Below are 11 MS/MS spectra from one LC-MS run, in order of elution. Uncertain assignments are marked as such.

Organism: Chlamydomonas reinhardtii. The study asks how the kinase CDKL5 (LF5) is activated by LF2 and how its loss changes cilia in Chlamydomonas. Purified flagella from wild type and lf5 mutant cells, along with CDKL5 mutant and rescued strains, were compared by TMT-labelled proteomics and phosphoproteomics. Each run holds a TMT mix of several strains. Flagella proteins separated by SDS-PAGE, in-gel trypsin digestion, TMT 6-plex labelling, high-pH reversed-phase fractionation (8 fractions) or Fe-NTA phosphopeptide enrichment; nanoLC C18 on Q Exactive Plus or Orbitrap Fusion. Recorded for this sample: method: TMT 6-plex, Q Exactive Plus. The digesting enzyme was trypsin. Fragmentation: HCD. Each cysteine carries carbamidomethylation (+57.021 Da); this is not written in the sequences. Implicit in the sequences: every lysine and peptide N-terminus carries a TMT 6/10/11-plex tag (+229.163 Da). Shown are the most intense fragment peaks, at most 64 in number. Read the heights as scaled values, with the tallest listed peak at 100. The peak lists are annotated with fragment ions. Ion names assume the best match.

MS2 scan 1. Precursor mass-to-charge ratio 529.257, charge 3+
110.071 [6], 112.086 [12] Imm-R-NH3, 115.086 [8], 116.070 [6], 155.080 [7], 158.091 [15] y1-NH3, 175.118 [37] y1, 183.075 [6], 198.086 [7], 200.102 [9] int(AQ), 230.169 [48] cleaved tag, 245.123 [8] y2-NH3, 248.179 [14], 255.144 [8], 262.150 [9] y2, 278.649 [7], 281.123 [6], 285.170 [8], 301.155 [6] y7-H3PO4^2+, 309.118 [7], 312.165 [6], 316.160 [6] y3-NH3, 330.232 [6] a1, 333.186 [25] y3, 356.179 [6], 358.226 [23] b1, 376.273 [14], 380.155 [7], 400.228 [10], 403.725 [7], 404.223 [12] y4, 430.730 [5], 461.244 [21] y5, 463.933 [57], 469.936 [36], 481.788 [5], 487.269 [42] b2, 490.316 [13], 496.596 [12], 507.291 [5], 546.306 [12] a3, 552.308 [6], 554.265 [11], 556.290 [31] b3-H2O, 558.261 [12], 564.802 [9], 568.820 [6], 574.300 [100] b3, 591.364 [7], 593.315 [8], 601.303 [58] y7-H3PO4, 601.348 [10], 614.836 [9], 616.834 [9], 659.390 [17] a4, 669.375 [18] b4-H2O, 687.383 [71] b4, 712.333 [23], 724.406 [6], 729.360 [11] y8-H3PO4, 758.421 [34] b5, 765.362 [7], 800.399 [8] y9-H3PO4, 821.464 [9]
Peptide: QESLAQAS[Phospho]GAASR via the M+1 peak (confidence 99%)
Backbone bonds with an ion: 10 of 12
Source protein: Uncharacterized protein (CHLRE_16g682850v5, A0A2K3CUY1)
Location: 604-616
Observed mass: 1584.749 Da (M+1 peak)
Order not shown by the fragments: Q6-S8

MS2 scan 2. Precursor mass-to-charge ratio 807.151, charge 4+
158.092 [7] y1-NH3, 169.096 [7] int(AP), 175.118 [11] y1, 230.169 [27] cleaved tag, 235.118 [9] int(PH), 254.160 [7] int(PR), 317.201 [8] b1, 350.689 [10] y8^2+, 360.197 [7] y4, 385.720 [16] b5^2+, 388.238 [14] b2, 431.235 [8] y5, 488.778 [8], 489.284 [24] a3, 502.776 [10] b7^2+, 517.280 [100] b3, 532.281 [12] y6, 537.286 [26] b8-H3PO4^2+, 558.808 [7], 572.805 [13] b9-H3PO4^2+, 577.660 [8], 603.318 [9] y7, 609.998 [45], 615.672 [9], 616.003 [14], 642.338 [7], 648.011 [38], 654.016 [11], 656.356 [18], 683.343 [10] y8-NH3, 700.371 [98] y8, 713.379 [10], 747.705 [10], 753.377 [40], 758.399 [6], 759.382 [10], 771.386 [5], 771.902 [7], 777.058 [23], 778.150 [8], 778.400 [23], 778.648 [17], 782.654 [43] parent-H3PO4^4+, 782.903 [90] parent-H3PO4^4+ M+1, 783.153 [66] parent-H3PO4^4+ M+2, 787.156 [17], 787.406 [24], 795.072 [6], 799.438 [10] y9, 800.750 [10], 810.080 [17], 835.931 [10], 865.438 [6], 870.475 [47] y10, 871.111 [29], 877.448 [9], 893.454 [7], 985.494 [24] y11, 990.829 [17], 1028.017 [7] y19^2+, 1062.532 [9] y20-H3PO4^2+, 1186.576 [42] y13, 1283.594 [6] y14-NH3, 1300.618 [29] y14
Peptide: SAEPRPHS[Phospho]APNKN[Deamidated]NSNDAVPATAAGGR (confidence 55%); or SAEPRPHS[Phospho]APN[Deamidated]KNNSNDAVPATAAGGR (confidence 25%); or SAEPRPHS[Phospho]APNKNN[Deamidated]SNDAVPATAAGGR (confidence 10%)
Source protein: Flagellar associated protein (CHLRE_16g654150v5, A0A2K3CT22)
Location: 135-161
Observed mass: 3224.575 Da

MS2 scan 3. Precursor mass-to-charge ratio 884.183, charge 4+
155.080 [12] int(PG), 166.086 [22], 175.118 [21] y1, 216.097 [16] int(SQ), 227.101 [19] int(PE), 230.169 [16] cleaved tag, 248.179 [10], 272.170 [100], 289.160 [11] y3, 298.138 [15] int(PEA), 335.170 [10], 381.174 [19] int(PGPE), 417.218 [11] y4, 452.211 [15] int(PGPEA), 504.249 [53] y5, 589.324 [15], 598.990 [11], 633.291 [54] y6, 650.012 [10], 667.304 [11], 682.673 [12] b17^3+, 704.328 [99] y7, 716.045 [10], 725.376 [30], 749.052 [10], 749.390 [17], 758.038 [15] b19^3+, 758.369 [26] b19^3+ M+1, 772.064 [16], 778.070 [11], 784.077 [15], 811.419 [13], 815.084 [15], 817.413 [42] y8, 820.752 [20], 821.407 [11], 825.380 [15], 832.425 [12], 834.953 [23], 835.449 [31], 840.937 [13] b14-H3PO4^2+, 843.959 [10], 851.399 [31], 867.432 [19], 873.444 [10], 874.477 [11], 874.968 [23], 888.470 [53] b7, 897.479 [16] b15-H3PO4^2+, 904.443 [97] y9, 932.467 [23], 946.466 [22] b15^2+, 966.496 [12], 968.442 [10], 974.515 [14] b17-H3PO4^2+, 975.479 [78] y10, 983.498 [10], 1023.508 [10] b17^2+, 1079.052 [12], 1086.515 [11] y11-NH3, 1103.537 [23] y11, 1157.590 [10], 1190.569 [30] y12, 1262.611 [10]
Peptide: RSSGVGDRRPS[Phospho]QEGLPGPEASQASLAESQGGR via the M+1 peak (confidence 75%); or RS[Phospho]SGVGDRRPSQEGLPGPEASQASLAESQGGR via the M+1 peak (confidence 15%); or RSS[Phospho]GVGDRRPSQEGLPGPEASQASLAESQGGR via the M+1 peak (confidence 10%)
Observed mass: 3532.703 Da (M+1 peak)

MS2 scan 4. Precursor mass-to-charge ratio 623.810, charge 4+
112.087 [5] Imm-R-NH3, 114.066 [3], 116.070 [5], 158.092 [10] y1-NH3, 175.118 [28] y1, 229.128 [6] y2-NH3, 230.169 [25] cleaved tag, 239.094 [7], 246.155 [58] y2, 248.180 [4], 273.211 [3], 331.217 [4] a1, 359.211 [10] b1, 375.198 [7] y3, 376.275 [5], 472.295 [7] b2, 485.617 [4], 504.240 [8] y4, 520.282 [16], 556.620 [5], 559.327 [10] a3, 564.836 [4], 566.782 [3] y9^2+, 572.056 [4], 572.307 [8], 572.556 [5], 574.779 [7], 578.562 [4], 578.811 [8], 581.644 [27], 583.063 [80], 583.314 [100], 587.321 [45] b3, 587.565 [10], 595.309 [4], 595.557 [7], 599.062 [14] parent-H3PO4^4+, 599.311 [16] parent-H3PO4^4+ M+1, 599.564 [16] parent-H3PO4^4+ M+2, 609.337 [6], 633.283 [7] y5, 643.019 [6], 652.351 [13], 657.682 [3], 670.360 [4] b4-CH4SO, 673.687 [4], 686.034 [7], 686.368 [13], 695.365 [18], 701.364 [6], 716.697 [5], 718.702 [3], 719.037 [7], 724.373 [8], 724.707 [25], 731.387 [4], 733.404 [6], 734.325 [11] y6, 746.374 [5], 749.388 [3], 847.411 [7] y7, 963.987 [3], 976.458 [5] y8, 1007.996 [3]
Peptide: ELDM[Oxidation]TKS[Phospho]RELTEEEAR via the M+1 peak (confidence 65%); or ELDM[Oxidation]T[Phospho]KSRELTEEEAR via the M+1 peak (confidence 35%)
Source protein: Outer dynein arm protein 1 (ODA1, A8JF70)
Location: 366-381
Observed mass: 2491.211 Da (M+1 peak)

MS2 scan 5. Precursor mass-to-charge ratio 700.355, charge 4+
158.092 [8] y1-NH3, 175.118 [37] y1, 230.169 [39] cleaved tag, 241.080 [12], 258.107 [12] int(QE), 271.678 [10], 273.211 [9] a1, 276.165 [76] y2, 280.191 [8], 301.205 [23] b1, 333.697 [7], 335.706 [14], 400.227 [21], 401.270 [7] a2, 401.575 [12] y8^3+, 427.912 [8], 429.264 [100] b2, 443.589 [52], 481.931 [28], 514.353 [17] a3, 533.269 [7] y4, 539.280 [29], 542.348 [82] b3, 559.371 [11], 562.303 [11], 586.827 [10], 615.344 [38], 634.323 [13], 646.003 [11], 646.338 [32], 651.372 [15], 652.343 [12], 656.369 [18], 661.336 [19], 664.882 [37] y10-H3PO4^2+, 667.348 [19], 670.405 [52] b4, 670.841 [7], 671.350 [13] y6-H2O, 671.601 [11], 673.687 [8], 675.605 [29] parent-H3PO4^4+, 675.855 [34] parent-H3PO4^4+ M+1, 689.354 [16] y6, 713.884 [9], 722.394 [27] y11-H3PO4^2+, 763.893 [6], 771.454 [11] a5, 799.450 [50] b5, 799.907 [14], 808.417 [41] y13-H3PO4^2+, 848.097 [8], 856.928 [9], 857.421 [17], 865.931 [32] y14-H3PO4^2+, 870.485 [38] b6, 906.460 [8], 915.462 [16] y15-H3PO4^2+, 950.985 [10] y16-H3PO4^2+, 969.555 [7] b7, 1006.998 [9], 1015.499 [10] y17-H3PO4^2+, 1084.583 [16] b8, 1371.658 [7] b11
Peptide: AQLQEAVDGDDGS[Phospho]KRGVQETR via the M+1 peak (confidence 99%)
Backbone bonds with an ion: 14 of 20
Source protein: Uncharacterized protein (CHLRE_12g534050v5, A0A2K3D506)
Location: 195-215
Observed mass: 2797.391 Da (M+1 peak)
Order not shown by the fragments: G9-D11, G12-S13, K14-R15, G16-V17, Q18-E19

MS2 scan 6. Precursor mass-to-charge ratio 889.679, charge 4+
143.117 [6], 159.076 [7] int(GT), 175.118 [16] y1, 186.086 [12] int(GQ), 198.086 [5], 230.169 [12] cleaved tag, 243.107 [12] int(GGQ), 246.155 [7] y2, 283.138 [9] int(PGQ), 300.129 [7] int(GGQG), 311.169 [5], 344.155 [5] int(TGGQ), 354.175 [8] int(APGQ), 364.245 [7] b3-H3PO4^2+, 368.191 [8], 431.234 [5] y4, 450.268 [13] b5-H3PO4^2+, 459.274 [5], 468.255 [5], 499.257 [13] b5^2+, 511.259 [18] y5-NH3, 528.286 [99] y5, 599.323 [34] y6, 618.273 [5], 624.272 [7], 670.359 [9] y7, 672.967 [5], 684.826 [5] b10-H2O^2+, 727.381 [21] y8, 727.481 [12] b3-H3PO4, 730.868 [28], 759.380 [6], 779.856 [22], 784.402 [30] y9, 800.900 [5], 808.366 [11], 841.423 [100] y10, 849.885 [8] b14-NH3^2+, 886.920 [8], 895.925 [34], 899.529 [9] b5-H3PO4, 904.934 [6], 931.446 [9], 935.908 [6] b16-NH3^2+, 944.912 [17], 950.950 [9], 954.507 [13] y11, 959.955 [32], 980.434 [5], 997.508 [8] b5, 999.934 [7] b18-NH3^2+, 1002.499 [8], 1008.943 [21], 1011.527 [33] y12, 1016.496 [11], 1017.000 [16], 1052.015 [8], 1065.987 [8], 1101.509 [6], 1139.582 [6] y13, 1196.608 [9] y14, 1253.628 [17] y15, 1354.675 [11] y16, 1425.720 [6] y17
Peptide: AKS[Phospho]GDGGTSSGNGTGDAGLATGGQGLGGGAAPGQAR via the M+2 peak (confidence 90%)
Backbone bonds with an ion: 17 of 35
Source protein: PLAT domain-containing protein (CHLRE_03g166800v5, A0A2K3DWS6)
Location: 667-702
Observed mass: 3554.687 Da (M+2 peak)
Order not shown by the fragments: A1-D5, G6-L19, G33-Q34

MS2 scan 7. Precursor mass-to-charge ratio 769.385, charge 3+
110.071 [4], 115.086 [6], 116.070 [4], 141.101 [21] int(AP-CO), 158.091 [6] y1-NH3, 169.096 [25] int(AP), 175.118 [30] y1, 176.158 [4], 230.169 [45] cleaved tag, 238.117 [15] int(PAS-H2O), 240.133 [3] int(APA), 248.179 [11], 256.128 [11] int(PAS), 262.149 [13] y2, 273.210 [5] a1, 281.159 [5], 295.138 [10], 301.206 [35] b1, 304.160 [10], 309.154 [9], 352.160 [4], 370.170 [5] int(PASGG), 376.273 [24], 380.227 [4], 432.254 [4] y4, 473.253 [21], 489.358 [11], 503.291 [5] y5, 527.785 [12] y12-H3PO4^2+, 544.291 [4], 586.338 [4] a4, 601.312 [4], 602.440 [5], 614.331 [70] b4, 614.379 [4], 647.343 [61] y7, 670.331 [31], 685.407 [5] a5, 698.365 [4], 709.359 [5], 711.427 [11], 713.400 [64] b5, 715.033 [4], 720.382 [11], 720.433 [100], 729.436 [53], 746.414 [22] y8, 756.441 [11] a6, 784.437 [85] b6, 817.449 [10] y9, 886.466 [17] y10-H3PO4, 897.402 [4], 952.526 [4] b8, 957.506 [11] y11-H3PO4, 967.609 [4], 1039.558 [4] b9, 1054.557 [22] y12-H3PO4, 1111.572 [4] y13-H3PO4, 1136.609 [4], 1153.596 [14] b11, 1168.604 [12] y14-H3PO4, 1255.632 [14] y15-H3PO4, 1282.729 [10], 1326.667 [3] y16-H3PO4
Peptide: APSEVAPASGGPAS[Phospho]AVGSAAVSR via the M+1 peak (confidence 99%)
Backbone bonds with an ion: 14 of 22
Source protein: Uncharacterized protein (CHLRE_01g019900v5, A0A2K3E5Z8)
Location: 306-328
Observed mass: 2305.133 Da (M+1 peak)
Order not shown by the fragments: P2-E4, P7-A8, P12-S14, G17-S18, A20-V21

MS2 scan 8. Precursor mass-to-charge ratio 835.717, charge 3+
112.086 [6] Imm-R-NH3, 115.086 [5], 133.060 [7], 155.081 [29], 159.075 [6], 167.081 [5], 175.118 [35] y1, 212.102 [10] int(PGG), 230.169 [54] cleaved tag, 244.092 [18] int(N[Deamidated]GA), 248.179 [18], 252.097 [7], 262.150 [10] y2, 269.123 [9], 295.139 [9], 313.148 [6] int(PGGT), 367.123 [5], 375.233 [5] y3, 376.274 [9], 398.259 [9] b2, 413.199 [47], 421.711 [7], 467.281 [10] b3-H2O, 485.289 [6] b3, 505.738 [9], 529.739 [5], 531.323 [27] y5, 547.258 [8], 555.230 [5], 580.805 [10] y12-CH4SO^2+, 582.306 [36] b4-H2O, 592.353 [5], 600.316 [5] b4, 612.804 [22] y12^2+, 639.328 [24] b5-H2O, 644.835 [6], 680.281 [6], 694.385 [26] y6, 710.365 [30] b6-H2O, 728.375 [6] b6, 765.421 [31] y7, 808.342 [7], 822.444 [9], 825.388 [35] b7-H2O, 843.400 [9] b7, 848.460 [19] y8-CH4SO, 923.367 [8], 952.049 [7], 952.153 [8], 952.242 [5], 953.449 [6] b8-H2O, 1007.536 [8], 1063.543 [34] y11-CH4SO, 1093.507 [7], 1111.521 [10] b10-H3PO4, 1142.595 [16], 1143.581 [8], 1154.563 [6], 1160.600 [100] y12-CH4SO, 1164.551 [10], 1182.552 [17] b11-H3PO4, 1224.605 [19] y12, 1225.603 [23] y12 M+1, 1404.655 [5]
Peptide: PASN[Deamidated]GADQGT[Phospho]APGGTM[Oxidation]AYGVLSR via the M+1 peak (confidence 80%)
Observed mass: 2504.129 Da (M+1 peak)

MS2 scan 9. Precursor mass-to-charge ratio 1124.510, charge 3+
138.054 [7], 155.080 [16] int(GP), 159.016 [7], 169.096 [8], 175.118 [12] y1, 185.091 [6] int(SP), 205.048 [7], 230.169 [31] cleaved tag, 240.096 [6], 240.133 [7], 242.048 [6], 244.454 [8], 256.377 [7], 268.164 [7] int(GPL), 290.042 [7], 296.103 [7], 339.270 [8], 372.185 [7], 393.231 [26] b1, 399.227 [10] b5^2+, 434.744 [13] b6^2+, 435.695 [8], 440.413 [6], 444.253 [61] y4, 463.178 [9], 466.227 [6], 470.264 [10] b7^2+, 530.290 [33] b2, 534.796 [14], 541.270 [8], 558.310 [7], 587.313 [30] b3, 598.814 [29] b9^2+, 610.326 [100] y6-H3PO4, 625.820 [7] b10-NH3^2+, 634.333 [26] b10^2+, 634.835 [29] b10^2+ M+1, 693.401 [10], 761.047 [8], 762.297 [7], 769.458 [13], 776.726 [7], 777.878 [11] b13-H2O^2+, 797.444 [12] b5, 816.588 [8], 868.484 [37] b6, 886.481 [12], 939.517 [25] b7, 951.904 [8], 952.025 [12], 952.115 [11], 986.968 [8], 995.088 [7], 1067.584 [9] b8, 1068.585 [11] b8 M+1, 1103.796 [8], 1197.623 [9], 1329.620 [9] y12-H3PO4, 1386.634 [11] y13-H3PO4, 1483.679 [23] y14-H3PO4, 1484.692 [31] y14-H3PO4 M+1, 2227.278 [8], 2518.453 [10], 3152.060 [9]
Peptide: YHGPLAAQEAM[Oxidation]GTESPGPGCYELPS[Phospho]PTAR via the M+2 peak (confidence 99%)
Backbone bonds with an ion: 11 of 28
Source protein: Uncharacterized protein (CHLRE_12g538050v5, A0A2K3D5A7)
Location: 438-466
Observed mass: 3370.508 Da (M+2 peak)
Order not shown by the fragments: P4-L5, M11-S25, P26-A28

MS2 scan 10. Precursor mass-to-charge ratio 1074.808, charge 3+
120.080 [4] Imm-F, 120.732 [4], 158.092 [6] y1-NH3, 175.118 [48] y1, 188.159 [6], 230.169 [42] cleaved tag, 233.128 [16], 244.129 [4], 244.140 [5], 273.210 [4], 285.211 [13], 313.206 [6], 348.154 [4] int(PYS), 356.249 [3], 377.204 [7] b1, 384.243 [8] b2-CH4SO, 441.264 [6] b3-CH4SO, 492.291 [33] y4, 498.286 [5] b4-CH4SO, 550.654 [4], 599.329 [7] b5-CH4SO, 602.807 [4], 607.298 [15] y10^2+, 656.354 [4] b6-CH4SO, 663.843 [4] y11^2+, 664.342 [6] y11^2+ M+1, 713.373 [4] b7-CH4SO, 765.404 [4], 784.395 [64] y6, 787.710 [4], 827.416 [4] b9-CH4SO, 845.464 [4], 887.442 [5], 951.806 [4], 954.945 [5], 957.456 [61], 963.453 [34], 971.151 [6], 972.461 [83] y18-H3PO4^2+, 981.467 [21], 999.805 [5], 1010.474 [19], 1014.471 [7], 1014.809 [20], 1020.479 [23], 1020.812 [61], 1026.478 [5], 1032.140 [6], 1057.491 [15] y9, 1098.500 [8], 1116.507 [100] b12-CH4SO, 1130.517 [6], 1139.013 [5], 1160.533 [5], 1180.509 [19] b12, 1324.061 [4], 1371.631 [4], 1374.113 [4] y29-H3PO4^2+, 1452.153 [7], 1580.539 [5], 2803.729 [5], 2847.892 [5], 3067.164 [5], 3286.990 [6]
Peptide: M[Oxidation]AGGTGGGGSSDPYSGGSS[Phospho]LRGTDYEAFVR via the M+1 peak (confidence 35%); or M[Oxidation]AGGTGGGGSSDPYS[Phospho]GGSSLRGTDYEAFVR via the M+1 peak (confidence 25%); or M[Oxidation]AGGTGGGGSSDPYSGGS[Phospho]SLRGTDYEAFVR via the M+1 peak (confidence 25%)
Source protein: Uncharacterized protein (CHLRE_01g012800v5, A8HPD5)
Location: 372-401
Observed mass: 3221.402 Da (M+1 peak)

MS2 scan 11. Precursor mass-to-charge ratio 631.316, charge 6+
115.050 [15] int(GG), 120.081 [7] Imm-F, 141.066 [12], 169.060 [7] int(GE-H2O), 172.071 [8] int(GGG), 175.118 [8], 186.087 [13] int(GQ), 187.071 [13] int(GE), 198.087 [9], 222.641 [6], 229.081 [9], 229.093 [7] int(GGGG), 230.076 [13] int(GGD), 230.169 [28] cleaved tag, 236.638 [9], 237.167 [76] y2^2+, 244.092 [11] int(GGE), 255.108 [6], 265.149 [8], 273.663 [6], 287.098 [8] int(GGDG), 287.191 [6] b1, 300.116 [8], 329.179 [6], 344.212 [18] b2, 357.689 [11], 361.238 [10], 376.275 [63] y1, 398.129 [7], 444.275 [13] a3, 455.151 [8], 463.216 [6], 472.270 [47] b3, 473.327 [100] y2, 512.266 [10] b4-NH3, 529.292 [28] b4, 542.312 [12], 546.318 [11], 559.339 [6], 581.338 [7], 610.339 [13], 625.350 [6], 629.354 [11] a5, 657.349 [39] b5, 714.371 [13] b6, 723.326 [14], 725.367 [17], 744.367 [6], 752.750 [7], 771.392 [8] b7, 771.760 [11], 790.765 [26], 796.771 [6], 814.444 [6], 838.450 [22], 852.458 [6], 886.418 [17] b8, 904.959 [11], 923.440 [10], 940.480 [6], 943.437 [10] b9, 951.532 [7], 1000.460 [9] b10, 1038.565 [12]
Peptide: GGQGQGGDGGEGGAGGGGATLDIFRPRPSAGFS[Phospho]APK via the M+1 peak (confidence 40%); or GGQGQGGDGGEGGAGGGGATLDIFRPRPS[Phospho]AGFSAPK via the M+1 peak (confidence 30%); or GGQGQGGDGGEGGAGGGGAT[Phospho]LDIFRPRPSAGFSAPK via the M+1 peak (confidence 20%)
Source protein: Flagellar associated protein (CHLRE_12g536600v5, A0A2K3D574)
Location: 2437-2472
Observed mass: 3781.852 Da (M+1 peak)